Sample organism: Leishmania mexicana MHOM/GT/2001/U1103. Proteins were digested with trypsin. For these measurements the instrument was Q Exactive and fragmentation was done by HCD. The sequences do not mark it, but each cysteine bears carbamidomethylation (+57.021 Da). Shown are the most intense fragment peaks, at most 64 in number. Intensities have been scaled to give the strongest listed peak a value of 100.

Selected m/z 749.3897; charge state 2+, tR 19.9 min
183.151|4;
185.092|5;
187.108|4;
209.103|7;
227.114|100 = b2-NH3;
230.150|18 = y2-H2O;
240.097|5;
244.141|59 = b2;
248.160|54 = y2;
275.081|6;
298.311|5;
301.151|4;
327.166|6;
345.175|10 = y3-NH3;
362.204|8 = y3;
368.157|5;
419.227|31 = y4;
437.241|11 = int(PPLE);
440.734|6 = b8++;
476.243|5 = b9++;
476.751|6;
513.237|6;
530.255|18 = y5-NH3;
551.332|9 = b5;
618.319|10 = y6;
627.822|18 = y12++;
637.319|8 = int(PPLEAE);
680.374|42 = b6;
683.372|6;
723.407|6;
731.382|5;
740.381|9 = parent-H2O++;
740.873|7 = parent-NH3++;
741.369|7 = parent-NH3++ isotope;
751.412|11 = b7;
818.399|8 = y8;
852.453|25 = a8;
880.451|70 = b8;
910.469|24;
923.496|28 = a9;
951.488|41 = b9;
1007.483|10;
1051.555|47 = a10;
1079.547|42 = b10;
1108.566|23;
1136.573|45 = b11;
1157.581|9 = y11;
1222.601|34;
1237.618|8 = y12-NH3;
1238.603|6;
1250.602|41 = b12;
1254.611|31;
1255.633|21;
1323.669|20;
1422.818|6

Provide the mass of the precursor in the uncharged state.
1496.765 Da, which is the difference m/z − 1.00728 multiplied by 2.

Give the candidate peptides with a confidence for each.
SRPPLEAEAQGNTK
Confidence in the match: confident, 99%